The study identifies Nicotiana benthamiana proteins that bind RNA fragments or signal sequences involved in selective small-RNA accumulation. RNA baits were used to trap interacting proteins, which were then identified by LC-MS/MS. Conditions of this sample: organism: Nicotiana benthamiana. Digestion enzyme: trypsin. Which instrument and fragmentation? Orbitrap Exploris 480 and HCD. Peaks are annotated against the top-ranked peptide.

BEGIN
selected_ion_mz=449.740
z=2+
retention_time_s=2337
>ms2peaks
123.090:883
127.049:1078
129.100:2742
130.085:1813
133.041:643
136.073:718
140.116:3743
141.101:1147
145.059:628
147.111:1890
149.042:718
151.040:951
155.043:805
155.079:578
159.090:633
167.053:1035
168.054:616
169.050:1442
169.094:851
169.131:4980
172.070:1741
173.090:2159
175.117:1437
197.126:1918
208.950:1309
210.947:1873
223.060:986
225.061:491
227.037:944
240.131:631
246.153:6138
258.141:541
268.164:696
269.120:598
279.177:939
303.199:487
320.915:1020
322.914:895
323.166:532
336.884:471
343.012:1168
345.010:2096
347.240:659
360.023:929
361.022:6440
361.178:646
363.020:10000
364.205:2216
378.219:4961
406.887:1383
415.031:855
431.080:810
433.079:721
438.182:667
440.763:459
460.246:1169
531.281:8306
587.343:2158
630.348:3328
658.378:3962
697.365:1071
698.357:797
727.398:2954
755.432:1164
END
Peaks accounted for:
175.117 y1
246.153 y2
361.178 y3
460.246 y4
531.281 y5
630.348 y6
727.398 y7
364.205 y7^2
172.070 b2
269.120 b3
155.043 b2-NH3
268.164 PVA internal
Rank 1: GNPVAVDAR
Confidence in the match: 99%
Alternatives: none in contention
Mods: none
Explained intensity: 27%
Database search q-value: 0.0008
Residues whose order the peaks leave open: G1-N2